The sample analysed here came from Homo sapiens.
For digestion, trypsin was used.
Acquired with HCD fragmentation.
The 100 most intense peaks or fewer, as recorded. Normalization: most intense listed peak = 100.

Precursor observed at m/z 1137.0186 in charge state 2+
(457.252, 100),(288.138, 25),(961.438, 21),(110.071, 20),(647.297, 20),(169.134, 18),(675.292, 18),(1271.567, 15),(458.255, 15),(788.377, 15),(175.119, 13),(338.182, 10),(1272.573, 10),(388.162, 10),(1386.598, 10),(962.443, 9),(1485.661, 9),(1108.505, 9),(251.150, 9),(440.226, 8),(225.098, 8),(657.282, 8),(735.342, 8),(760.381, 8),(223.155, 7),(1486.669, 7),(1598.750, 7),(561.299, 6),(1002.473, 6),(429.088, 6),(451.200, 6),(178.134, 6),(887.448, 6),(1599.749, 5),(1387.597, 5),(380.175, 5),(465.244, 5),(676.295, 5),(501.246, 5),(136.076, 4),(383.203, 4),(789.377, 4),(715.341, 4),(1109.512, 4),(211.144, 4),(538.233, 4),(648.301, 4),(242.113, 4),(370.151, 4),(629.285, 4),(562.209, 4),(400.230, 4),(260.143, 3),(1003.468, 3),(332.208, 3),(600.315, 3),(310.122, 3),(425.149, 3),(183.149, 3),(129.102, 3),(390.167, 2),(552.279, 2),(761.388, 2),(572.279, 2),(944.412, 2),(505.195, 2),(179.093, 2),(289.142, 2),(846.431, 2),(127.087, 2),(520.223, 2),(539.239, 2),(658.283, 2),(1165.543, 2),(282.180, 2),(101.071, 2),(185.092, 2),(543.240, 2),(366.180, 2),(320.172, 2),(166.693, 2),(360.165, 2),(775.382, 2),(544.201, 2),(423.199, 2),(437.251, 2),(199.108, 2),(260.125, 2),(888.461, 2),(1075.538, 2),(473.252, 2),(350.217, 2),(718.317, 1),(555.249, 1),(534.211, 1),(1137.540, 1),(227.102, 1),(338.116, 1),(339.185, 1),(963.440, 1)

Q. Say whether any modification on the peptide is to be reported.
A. Yes, record carbamylation on the N-terminus.

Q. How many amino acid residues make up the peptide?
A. Its length is 18 residues.

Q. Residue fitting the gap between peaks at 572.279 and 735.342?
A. The gap amounts to 163.063; the matching residue is tyrosine (Y) at residue mass 163.063.

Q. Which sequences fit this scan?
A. [Carbamyl]-IMYSHLVDYFPEYDGPQR
Assignment confidence: 99%

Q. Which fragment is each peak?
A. imm. Q = 101.07, imm. H = 110.07, a1 = 129.10, imm. Y = 136.08, y1 = 175.12, int(PE-CO) = 199.11, int(HL-CO) = 223.16, int(SH) = 225.10, int(PE) = 227.10, int(HL) = 251.15, a2 = 260.14, b2 = 288.14, b2 13C = 289.14, int(SHL-H2O) = 320.17, int(SHL) = 338.18, int(SHL) 13C = 339.19, int(HLV) = 350.22, int(YSH-H2O) = 370.15, y3-NH3 = 383.20, int(YSH) = 388.16, int(PEY) = 390.17, y3 = 400.23, int(SHLV) = 437.25, y4-NH3 = 440.23, b3 = 451.20, y4 = 457.25, y4 13C = 458.26, int(HLVD) = 465.24, int(YSHL) = 501.25, int(PEYD) = 505.20, b4-H2O = 520.22, b4 = 538.23, b4 13C = 539.24, y5-NH3 = 555.25, y5 = 572.28, a5 = 647.30, a5 13C = 648.30, b5-H2O = 657.28, b5-H2O 13C = 658.28, b5 = 675.29, b5 13C = 676.30, y6-NH3 = 718.32, y6 = 735.34, a6 = 760.38, a6 13C = 761.39, b6 = 788.38, b6 13C = 789.38, b7 = 887.45, y8-NH3 = 944.41, y8 = 961.44, y8 13C = 962.44, y8 13C2 = 963.44, b8 = 1002.47, b8 13C = 1003.47, y9 = 1108.51, y9 13C = 1109.51, a9 = 1137.54, b9 = 1165.54, y10 = 1271.57, y10 13C = 1272.57, y11 = 1386.60, y11 13C = 1387.60, y12 = 1485.66, y12 13C = 1486.67, y13 = 1598.75, y13 13C = 1599.75

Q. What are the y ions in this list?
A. y1, y3, y4, y5, y6, y8, y9, y10, y11, y12 and y13.

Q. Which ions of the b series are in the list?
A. b2, b3, b4, b5, b6, b7, b8 and b9.